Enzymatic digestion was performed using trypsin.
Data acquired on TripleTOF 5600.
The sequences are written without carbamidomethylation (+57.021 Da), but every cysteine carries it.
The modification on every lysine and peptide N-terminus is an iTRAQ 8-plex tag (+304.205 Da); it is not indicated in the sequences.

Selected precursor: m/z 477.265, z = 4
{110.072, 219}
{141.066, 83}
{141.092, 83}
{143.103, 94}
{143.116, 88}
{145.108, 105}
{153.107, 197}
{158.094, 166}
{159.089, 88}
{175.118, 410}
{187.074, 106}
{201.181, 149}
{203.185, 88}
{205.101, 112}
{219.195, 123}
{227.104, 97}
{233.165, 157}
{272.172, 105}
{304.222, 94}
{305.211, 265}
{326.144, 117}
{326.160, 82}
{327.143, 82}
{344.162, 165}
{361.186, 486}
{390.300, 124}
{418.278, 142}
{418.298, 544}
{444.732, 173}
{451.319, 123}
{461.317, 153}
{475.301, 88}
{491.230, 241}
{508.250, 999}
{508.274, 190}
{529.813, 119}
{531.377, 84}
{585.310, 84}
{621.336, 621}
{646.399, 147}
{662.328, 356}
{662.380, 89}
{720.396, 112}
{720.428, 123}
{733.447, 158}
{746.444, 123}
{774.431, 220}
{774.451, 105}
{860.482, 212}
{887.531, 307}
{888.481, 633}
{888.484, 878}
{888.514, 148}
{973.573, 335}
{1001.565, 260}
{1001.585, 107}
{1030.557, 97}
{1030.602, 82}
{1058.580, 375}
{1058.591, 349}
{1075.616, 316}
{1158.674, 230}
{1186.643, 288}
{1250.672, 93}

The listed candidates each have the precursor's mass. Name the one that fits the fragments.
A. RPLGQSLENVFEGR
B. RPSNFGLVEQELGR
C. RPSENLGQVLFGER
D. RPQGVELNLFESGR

The answer is RPSENLGQVLFGER, option C. The b and y ion matches total 4 for A, 2 for B, 11 for C and 2 for D.

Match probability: 99%
Identified fragments: y_1-NH3 = 158.094 | y_1 = 175.118 | tag ion = 305.211 | y_3-NH3 = 344.162 | y_3 = 361.186 | y_8-NH3²⁺ = 444.732 | b_1 = 461.317 | y_4-NH3 = 491.230 | y_4 = 508.250 | b_8-NH3²⁺ = 585.310 | y_5 = 621.336 | y_6 = 720.396 | a_4 = 746.444 | b_4 = 774.451 | b_5 = 888.484 | a_6 = 973.573 | b_6 = 1001.565 | b_7 = 1058.591 | b_8 = 1186.643